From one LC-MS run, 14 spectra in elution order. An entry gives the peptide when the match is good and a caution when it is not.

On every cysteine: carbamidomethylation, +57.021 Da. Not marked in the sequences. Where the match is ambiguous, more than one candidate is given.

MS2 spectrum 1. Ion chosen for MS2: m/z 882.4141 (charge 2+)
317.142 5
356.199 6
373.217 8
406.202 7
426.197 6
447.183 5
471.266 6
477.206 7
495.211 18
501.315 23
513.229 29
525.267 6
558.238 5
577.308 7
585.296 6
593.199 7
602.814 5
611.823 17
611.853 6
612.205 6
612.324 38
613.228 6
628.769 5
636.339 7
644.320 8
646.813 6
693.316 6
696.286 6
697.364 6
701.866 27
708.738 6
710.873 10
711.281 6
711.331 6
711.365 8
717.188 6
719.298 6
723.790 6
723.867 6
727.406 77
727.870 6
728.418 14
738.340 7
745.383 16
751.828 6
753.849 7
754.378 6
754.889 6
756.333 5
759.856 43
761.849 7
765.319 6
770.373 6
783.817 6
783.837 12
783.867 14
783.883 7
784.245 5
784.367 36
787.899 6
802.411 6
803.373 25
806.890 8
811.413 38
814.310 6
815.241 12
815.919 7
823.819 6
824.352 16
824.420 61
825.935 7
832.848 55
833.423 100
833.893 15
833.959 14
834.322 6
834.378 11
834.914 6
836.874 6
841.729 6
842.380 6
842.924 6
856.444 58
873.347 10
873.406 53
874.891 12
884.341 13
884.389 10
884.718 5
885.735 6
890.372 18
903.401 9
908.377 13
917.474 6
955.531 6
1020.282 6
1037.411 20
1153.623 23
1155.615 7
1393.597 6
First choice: TGSPTS(ph)PTVEPEKPTR
Estimated confidence: very strong, 98%
Competing matches: n/a
Formula: C71H119N20O30P; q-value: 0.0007
Explained peaks:
  373.217 y(3)
  501.315 y(4)
  727.406 y(6)
  856.444 y(7)
  955.531 y(8)
  1153.623 y(10)
  577.308 y(10) 2+
  711.331 y(12) 2+
  759.856 y(13) 2+
  803.373 y(14) 2+
  908.377 b(9)
  1037.411 b(10)
  611.823 y(11)-H3PO4 2+
  710.873 y(13)-H3PO4 2+
  754.378 y(14)-H3PO4 2+
  426.197 b(5)-H2O
  513.229 b(6)-H3PO4
  593.199 b(6)-H2O
  890.372 b(9)-H2O
  833.423 precursor-H3PO4 2+
  873.406 precursor-H2O 2+

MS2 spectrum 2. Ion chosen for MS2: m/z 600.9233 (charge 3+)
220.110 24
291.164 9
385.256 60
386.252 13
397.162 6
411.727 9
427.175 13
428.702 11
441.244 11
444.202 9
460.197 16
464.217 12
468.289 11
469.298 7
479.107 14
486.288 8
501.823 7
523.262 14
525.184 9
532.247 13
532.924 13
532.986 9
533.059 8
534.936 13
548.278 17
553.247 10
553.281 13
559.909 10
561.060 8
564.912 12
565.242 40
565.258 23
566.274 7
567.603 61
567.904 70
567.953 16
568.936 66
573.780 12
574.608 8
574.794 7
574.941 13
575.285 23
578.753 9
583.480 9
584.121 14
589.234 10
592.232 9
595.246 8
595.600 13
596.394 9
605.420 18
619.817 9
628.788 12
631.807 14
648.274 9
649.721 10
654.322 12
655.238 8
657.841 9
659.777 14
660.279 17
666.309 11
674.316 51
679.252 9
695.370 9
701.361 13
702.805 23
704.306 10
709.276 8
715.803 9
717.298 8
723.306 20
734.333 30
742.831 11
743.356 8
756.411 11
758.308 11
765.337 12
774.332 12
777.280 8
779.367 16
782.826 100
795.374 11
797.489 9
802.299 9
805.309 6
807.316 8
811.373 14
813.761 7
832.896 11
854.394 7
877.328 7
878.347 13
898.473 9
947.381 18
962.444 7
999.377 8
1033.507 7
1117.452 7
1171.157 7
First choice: VHCFTCAACKT(ph)PIR
Estimated confidence: very strong, 99%
Competing matches: n/a
Formula: C72H118N23O23PS3; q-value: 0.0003
Explained peaks:
  385.256 y(3)
  566.274 y(4)
  854.394 y(6)
  578.753 y(9) 2+
  702.805 y(11) 2+
  782.826 y(12) 2+
  567.904 y(13) 3+
  397.162 b(3)
  805.309 b(6)
  947.381 b(8)
  468.289 y(4)-H3PO4
  596.394 y(5)-H3PO4
  756.411 y(6)-H3PO4
  659.777 b(11)-H3PO4 2+
  595.246 precursor-NH3 3+
  660.279 b(11)-H3PO4 2+ isotope

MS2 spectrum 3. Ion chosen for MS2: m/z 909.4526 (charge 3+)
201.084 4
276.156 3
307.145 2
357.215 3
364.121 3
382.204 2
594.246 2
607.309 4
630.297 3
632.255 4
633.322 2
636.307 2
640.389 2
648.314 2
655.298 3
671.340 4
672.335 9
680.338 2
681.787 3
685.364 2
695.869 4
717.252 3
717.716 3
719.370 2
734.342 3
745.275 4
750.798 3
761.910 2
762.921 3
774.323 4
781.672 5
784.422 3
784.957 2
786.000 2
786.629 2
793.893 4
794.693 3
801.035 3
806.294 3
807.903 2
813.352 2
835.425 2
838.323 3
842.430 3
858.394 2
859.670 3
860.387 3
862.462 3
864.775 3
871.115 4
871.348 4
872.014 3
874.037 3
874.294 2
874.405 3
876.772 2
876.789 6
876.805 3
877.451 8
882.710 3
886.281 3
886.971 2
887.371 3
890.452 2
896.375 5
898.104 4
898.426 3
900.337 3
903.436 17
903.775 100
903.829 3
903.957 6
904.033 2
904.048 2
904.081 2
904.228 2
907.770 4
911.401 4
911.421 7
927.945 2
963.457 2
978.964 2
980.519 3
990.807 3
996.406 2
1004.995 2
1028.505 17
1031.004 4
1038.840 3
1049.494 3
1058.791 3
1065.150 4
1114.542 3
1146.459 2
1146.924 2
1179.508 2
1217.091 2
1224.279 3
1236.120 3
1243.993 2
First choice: no reliable match

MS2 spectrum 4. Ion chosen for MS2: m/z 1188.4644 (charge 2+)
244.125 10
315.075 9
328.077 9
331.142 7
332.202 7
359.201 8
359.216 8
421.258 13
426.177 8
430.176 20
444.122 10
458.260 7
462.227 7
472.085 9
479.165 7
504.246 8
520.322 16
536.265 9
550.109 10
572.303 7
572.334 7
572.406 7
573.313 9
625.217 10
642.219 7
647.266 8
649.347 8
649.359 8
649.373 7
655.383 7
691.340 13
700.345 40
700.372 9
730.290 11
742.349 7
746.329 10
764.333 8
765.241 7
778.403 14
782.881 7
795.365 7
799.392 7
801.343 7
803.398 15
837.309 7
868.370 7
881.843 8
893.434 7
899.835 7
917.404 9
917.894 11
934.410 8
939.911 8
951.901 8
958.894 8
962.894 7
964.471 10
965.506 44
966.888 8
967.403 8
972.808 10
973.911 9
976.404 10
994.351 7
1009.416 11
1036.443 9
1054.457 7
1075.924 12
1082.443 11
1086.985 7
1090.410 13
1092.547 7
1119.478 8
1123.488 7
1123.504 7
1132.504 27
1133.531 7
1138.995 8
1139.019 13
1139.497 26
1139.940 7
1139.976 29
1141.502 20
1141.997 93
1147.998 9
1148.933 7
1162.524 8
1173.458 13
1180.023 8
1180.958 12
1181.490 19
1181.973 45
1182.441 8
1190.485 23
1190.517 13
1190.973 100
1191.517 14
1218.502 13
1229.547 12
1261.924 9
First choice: DDLDKIPSETTTCNCES(ph)PGR picked at isotope +1
Estimated confidence: very weak, 30%
Competing matches: other - moderate, 70%
Explained peaks:
  958.894 y(16) 2+
  700.345 b(6)
  479.165 y(4)-NH3
  801.343 y(7)-H3PO4
  1138.995 precursor-H3PO4 2+
  1139.497 precursor-H3PO4 2+ isotope

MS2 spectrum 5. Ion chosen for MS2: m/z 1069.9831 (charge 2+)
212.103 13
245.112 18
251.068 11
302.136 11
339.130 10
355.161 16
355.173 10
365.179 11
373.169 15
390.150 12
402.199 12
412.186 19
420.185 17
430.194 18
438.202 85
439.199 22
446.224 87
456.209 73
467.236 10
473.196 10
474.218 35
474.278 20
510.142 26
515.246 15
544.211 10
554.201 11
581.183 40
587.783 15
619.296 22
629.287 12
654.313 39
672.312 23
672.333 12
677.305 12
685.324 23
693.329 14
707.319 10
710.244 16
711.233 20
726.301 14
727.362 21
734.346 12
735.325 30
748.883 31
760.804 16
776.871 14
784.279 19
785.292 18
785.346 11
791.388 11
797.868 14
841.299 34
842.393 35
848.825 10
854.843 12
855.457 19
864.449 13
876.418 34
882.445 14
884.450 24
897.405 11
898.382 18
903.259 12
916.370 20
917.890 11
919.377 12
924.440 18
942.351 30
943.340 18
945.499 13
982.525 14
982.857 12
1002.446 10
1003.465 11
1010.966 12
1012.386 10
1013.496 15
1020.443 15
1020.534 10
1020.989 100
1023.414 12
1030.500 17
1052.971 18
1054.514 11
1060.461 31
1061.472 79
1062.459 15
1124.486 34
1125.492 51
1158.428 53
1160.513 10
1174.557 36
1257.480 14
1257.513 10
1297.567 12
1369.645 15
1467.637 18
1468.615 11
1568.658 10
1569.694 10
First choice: PSSTTPTPLVSETGGNS(ph)PSDK
Estimated confidence: very strong, 98%
Competing matches: n/a
Formula: C85H140N23O39P; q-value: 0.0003
Explained peaks:
  446.224 y(4)
  784.279 y(7)
  841.299 y(8)
  942.351 y(9)
  1158.428 y(11)
  1257.513 y(12)
  1467.637 y(14)
  1568.658 y(15)
  373.169 b(4)
  474.218 b(5)
  672.312 b(7)
  882.445 b(9)
  245.112 y(2)-NH3
  515.246 y(5)-H3PO4
  629.287 y(6)-H3PO4
  710.244 y(6)-NH3
  1060.461 y(11)-H3PO4
  1369.645 y(14)-H3PO4
  685.324 y(14)-H3PO4 2+
  355.161 b(4)-H2O
  456.209 b(5)-H2O
  654.313 b(7)-H2O
  864.449 b(9)-H2O
  1020.989 precursor-H3PO4 2+
  1061.472 precursor-NH3 2+

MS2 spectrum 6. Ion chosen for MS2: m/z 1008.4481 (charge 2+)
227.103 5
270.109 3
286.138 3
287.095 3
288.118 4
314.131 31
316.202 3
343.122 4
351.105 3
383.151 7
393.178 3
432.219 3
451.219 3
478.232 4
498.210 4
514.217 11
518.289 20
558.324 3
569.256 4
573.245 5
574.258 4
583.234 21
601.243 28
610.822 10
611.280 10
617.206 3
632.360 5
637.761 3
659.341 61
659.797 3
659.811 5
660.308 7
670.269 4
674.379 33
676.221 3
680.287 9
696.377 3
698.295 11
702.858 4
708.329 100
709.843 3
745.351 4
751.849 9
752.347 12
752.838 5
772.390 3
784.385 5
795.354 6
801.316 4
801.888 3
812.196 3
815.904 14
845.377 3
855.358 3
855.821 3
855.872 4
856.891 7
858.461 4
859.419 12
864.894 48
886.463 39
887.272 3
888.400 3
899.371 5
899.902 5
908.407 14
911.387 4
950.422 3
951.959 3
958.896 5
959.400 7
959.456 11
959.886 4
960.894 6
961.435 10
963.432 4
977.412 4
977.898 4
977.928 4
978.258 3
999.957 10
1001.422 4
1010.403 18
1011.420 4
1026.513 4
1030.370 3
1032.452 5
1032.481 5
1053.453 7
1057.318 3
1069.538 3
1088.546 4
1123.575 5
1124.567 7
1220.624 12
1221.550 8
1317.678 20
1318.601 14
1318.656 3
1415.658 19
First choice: EASPESPPPAS(ph)PDGVTEIR
Estimated confidence: very strong, 99%
Competing matches: n/a
Formula: C82H131N22O35P; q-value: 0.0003
Explained peaks:
  518.289 y(4)
  674.379 y(6)
  886.463 y(8)
  1053.453 y(9)
  1221.550 y(11)
  611.280 y(11) 2+
  1318.601 y(12)
  659.811 y(12) 2+
  1415.658 y(13)
  708.329 y(13) 2+
  751.849 y(14) 2+
  864.894 y(16) 2+
  908.407 y(17) 2+
  288.118 b(3)
  514.217 b(5)
  601.243 b(6)
  698.295 b(7)
  795.354 b(8)
  963.432 b(10)
  772.390 y(7)-NH3
  1026.513 y(10)-H3PO4
  1123.575 y(11)-H3PO4
  1220.624 y(12)-H3PO4
  610.822 y(12)-H3PO4 2+
  1317.678 y(13)-H3PO4
  659.341 y(13)-H3PO4 2+
  702.858 y(14)-H3PO4 2+
  815.904 y(16)-H3PO4 2+
  859.419 y(17)-H3PO4 2+
  899.902 y(17)-NH3 2+
  270.109 b(3)-H2O
  583.234 b(6)-H2O
  680.287 b(7)-H2O
  1032.452 b(11)-H3PO4
  959.456 precursor-H3PO4 2+
  999.957 precursor-NH3 2+
  227.103 internal PE
  660.308 y(12) 2+ isotope
  752.347 y(14) 2+ isotope

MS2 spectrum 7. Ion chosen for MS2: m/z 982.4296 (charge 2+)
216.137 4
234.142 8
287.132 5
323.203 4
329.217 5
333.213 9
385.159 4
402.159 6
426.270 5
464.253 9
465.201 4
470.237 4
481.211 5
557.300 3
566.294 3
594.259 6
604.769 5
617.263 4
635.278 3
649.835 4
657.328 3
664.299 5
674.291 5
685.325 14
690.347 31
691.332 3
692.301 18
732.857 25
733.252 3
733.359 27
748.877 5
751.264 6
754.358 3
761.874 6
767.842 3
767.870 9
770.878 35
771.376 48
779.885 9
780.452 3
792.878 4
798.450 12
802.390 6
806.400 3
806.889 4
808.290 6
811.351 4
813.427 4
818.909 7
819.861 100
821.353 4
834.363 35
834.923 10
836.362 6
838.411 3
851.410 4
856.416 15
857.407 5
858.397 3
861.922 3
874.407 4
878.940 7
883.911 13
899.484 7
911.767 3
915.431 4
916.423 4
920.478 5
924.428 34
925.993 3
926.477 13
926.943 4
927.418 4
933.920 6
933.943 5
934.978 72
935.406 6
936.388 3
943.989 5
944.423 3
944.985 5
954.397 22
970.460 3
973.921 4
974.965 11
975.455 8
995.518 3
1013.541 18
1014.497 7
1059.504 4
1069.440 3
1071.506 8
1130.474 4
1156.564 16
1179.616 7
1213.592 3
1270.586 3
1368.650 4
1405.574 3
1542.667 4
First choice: TGSSS(ph)PPGGPPKPGSQLDSM
Estimated confidence: weak, 45%
Competing matches: TGSS(ph)SPPGGPPKPGSQLDSM - very weak, 5%; other - weak, 50%
Explained peaks under the best match:
  465.201 y(4)
  834.363 y(8)
  1059.504 y(10)
  1156.564 y(11)
  1213.592 y(12)
  1270.586 y(13)
  732.857 y(15) 2+
  751.264 b(8)
  808.290 b(9)
  1130.474 b(12)
  402.159 b(5)-H3PO4
  733.252 b(8)-H2O
  973.921 precursor-NH3 2+
  733.359 y(15) 2+ isotope

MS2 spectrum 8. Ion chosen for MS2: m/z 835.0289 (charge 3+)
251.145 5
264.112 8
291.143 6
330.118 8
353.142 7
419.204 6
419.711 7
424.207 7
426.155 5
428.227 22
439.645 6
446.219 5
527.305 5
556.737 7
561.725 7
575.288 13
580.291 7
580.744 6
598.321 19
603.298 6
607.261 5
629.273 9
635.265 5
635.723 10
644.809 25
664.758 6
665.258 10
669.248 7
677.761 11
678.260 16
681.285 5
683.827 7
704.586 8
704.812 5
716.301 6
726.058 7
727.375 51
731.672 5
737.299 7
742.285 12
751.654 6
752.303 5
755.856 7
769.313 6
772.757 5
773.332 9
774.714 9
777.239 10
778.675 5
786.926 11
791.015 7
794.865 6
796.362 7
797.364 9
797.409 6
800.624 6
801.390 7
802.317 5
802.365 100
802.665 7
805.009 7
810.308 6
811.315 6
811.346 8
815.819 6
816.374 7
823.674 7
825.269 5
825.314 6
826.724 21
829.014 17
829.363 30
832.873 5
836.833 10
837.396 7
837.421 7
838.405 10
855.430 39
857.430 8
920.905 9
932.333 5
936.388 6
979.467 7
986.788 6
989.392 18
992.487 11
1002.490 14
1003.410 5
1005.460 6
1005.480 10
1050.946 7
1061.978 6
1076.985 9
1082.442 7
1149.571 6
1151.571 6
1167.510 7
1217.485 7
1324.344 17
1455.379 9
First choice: VNSN(deam)GKESPGS(ph)SEFFQEAVSHGK
Estimated confidence: weak, 45%
Competing matches: VN(deam)SNGKESPGS(ph)SEFFQEAVSHGK - very weak, 15%; VNSNGKESPGS(ph)SEFFQEAVSHGK picked at isotope +1 - very weak, 15%; VNSNGKESPGSS(ph)EFFQEAVSHGK picked at isotope +1 - very weak, 10%; other - very weak, 15%
Explained peaks under the best match:
  428.227 y(4)
  598.321 y(6)
  727.375 y(7)
  855.430 y(8)
  1002.490 y(9)
  1149.571 y(10)
  575.288 y(10) 2+
  677.761 b(13) 2+
  837.421 y(8)-H2O
  838.405 y(8)-NH3
  419.711 y(8)-NH3 2+
  794.865 y(15)-H3PO4 2+
  669.248 b(13)-NH3 2+
  742.285 b(14)-H2O 2+
  815.819 b(15)-H2O 2+
  802.365 precursor-H3PO4 3+
  829.014 precursor-H2O 3+
  829.363 precursor-NH3 3+
  678.260 b(13) 2+ isotope

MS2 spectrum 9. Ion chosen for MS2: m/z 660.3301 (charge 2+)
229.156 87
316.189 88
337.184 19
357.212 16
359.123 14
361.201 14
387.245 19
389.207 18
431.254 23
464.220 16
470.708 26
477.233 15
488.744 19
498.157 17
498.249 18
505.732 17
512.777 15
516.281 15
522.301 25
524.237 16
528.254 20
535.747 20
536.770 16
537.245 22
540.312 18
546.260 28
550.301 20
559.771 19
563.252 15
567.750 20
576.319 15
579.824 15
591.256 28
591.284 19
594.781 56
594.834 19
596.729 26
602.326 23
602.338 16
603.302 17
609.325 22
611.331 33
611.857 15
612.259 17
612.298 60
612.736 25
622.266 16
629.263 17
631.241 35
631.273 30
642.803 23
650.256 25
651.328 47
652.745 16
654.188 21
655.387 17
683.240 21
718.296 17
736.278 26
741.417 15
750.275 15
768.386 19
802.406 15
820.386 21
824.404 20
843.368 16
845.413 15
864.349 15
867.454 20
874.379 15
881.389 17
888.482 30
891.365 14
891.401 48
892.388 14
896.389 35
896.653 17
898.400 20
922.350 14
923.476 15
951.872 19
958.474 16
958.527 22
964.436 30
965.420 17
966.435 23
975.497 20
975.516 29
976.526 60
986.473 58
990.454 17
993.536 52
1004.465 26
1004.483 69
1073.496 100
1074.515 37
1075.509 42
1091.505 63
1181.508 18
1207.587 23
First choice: LGGKPSS(ph)PSLSPL
Estimated confidence: strong, 95%
Competing matches: n/a
Formula: C55H95N14O21P; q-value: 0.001
Explained peaks:
  229.156 y(2)
  316.189 y(3)
  964.436 y(9)
  540.312 b(6)
  891.401 b(9)
  1004.483 b(10)
  1091.505 b(11)
  546.260 b(11) 2+
  594.781 b(12) 2+
  1074.515 y(10)-H2O
  1075.509 y(10)-NH3
  522.301 b(6)-H2O
  609.325 b(7)-H3PO4
  874.379 b(9)-NH3
  986.473 b(10)-H2O
  993.536 b(11)-H3PO4
  1073.496 b(11)-H2O
  537.245 b(11)-H2O 2+
  651.328 precursor-H2O 2+

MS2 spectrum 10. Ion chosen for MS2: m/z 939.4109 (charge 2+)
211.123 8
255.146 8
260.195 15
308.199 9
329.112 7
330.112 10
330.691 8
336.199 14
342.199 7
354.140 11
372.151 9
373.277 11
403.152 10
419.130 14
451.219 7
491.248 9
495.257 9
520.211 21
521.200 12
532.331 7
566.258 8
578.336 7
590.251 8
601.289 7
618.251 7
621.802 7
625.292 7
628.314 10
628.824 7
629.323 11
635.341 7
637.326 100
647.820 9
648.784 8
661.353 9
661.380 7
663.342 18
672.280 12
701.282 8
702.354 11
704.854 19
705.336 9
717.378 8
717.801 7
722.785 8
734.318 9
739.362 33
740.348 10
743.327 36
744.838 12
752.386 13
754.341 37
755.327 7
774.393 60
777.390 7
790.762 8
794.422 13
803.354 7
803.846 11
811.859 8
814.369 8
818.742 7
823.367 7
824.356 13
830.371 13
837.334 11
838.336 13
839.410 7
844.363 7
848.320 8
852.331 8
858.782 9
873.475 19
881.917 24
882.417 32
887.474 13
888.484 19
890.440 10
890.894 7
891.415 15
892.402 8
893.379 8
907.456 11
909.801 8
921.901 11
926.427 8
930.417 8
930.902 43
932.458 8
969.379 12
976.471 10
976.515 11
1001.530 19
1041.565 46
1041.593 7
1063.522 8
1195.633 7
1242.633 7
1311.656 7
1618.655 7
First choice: QQDPS(ph)PGSNLGGGDDLKL
Estimated confidence: very strong, 98%
Competing matches: n/a
Formula: C74H121N22O33P; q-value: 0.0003
Explained peaks:
  260.195 y(2)
  373.277 y(3)
  717.378 y(7)
  774.393 y(8)
  887.474 y(9)
  1001.530 y(10)
  1242.633 y(13)
  372.151 b(3)
  1618.655 b(16)
  1311.656 y(14)-H3PO4
  704.854 y(15)-H3PO4 2+
  744.838 y(15)-H2O 2+
  354.140 b(3)-H2O
  893.379 b(9)-H3PO4
  890.440 precursor-H3PO4 2+
  930.417 precursor-H2O 2+
  930.902 precursor-NH3 2+
  419.130 internal PS(ph)PG

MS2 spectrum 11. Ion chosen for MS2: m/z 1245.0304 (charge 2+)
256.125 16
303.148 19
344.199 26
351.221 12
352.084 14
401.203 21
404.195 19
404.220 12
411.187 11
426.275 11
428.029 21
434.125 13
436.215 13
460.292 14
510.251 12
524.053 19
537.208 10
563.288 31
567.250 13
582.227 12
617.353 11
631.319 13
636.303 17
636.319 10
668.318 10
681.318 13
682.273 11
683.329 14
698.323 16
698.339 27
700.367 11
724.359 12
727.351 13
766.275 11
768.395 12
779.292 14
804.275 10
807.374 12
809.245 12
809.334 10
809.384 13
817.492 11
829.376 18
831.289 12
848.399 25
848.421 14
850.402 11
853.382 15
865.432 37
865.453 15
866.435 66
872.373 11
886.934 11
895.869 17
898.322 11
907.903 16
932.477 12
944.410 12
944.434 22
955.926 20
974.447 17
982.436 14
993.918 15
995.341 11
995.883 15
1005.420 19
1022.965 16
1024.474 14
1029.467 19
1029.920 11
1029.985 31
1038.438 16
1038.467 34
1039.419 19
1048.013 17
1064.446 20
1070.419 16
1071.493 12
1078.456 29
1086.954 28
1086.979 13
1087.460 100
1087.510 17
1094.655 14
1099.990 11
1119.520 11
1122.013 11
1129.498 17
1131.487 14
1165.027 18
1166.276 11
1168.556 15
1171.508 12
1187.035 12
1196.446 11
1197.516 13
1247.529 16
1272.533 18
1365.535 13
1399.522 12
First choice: LSDPPTSPSS(ph)PSQMMPHVQTHF picked at isotope +1
Estimated confidence: very weak, 30%
Competing matches: LSDPPTSPSSPS(ph)QMMPHVQTHF picked at isotope +1 - very weak, 25%; LSDPPTSPS(ph)SPSQMMPHVQTHF picked at isotope +1 - very weak, 20%; other - very weak, 25%
Explained peaks under the best match:
  303.148 y(2)
  404.195 y(3)
  631.319 y(5)
  865.432 y(7)
  895.869 y(15) 2+
  1038.438 y(18) 2+
  1086.954 y(19) 2+
  510.251 b(5)
  698.339 b(7)
  848.399 y(7)-NH3
  1029.920 y(18)-NH3 2+
  1078.456 y(19)-NH3 2+
  866.435 y(7) isotope
  1087.460 y(19) 2+ isotope

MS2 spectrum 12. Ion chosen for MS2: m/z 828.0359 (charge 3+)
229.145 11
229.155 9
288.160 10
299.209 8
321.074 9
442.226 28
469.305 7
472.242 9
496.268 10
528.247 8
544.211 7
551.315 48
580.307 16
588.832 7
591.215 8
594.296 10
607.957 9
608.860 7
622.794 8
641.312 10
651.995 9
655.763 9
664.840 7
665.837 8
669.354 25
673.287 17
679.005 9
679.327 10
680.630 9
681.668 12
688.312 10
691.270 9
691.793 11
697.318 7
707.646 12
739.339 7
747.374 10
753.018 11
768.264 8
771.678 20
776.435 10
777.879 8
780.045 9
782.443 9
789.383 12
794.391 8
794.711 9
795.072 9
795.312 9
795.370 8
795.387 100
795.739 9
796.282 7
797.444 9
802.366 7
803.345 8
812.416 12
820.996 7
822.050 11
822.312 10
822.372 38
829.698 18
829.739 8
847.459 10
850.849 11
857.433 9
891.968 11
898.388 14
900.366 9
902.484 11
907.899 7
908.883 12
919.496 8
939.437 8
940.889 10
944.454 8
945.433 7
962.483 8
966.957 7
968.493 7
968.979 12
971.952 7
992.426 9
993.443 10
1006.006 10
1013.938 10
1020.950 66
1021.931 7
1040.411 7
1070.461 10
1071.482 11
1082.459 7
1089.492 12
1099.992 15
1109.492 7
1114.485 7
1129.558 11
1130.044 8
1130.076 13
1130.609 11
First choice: IGDGVGGILGFDALCHS(ph)ANAGTGSR
Estimated confidence: very weak, 25%
Competing matches: IGDGVGGILGFDALCHSANAGTGS(ph)R - very weak, 25%; IGDGVGGILGFDALCHSANAGT(ph)GSR - very weak, 20%; other - very weak, 30%
Explained peaks under the best match:
  900.366 y(9)
  655.763 y(12) 2+
  850.849 y(16) 2+
  992.426 y(19) 2+
  1020.950 y(20) 2+
  442.226 b(5)
  669.354 b(8)
  782.443 b(9)
  1082.459 b(22) 2+
  802.366 y(9)-H3PO4
  939.437 y(10)-H3PO4
  898.388 y(17)-H2O 2+
  971.952 y(20)-H3PO4 2+
  795.387 precursor-H3PO4 3+
  822.050 precursor-H2O 3+
  822.372 precursor-NH3 3+

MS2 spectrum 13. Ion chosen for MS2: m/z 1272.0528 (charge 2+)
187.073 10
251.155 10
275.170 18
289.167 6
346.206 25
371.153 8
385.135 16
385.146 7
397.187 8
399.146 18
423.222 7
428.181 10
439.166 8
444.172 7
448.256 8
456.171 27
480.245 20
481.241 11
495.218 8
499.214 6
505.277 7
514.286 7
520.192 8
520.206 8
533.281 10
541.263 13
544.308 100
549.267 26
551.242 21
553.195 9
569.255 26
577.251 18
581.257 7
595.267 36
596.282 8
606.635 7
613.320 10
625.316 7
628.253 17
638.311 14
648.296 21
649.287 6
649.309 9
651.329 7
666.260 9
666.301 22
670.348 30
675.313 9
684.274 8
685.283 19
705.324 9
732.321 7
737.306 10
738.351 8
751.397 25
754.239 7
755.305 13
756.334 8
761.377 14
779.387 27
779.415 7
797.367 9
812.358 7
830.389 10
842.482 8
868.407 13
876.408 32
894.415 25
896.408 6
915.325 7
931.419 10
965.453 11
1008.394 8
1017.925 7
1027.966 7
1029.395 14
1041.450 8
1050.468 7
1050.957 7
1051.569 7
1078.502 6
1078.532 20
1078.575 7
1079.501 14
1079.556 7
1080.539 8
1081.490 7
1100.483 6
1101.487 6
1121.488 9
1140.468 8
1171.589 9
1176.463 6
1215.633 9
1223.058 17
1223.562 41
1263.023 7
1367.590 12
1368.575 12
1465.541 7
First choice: PIGPDDAIDALSSDFTCGS(ph)PTAAGK
Estimated confidence: very strong, 99%
Competing matches: n/a
Formula: C104H164N27O43PS; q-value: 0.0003
Explained peaks:
  275.170 y(3)
  346.206 y(4)
  544.308 y(6)
  1029.395 y(10)
  1176.463 y(11)
  1465.541 y(14)
  480.245 b(5)
  595.267 b(6)
  666.301 b(7)
  779.387 b(8)
  894.415 b(9)
  965.453 b(10)
  1078.532 b(11)
  613.320 y(7)-H3PO4
  670.348 y(8)-H3PO4
  830.389 y(9)-H3PO4
  931.419 y(10)-H3PO4
  1078.502 y(11)-H3PO4
  1367.590 y(14)-H3PO4
  577.251 b(6)-H2O
  648.296 b(7)-H2O
  761.377 b(8)-H2O
  876.408 b(9)-H2O
  638.311 a(7)
  751.397 a(8)
  1223.058 precursor-H3PO4 2+
  1263.023 precursor-H2O 2+
  385.135 internal GPDD
  399.146 internal PDDA
  1223.562 precursor-H3PO4 2+ isotope

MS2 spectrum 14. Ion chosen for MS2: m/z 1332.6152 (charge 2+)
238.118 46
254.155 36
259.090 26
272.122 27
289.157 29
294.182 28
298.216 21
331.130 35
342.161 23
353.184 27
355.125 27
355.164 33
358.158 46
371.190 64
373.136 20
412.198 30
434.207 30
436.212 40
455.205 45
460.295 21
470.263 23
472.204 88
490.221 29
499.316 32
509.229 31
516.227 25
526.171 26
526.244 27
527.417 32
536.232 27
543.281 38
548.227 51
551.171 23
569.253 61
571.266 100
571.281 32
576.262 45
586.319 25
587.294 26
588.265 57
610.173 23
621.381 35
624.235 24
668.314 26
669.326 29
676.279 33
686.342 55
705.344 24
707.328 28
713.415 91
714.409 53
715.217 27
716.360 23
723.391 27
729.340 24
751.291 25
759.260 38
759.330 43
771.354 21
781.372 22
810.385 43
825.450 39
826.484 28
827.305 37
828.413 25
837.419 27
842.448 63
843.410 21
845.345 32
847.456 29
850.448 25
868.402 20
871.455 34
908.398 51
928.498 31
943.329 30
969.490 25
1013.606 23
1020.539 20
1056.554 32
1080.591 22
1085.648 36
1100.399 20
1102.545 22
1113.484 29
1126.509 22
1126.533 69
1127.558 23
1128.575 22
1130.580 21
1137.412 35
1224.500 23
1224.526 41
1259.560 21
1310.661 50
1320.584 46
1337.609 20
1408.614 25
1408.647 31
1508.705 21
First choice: VEENVPSSVTDVALPALLDS(ph)DEER
Estimated confidence: strong, 90%
Competing matches: n/a
Formula: C109H179N28O47P; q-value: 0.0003
Explained peaks:
  548.227 y(4)
  715.217 y(5)
  943.329 y(7)
  1224.526 y(10)
  1337.609 y(11)
  1408.647 y(12)
  358.158 b(3)
  472.204 b(4)
  571.266 b(5)
  668.314 b(6)
  845.345 y(7)-H3PO4
  1126.533 y(10)-H3PO4
  1320.584 y(11)-NH3
  1310.661 y(12)-H3PO4

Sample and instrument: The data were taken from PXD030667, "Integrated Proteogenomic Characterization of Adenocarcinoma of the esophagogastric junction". Origin (species): Homo sapiens. Tissue ground in liquid nitrogen, Triton X-100 lysis, TCA precipitation, trypsin digestion; IMAC phosphopeptide enrichment for phosphoproteome; nanoElute nanoLC on 25 cm C18 column, timsTOF Pro in PASEF mode. Enzyme: trypsin.